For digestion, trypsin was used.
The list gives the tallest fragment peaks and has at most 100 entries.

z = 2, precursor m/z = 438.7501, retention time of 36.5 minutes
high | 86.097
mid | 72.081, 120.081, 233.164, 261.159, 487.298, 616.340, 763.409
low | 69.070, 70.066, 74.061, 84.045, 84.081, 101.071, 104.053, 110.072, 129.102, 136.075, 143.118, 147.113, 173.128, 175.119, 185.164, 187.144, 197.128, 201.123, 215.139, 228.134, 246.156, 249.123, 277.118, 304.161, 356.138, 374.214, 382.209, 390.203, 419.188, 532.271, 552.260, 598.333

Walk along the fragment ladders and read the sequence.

The neutral mass is 875.486 Da for the 2+ precursor at m/z 438.7501.

For the y series, read from the C-terminus and start from water plus a proton (19.018):
y1 175.119: +156.101 = R
y2 246.156: +71.037 = A
y3 374.214: +128.058 = Q
y4 487.298: +113.084 = L/I
y5 616.340: +129.042 = E
y6 763.409: +147.069 = F
MH+ exceeds the last y ion by 113.08, corresponding to L/I

b ions: N-terminus first, starting mass one proton (1.007):
b2 261.159: +260.152 = possibly F + L/I
b3 390.203: +129.044 = E

Matched to IFELQAR, 875.487 Da calc. Caveat: nothing in these steps tells L from I.

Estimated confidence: 0.99
Ion assignments: 84.045 is immonium E-H2O, 86.097 is immonium L/I, 101.071 is immonium Q, 120.081 is immonium F, 175.119 is y1, 233.164 is a2, 246.156 is y2, 249.123 is int(FE-CO), 261.159 is b2, 277.118 is int(FE), 374.214 is y3, 382.209 is y6^2+, 390.203 is b3, 487.298 is y4, 598.333 is y5-H2O, 616.340 is y5, 763.409 is y6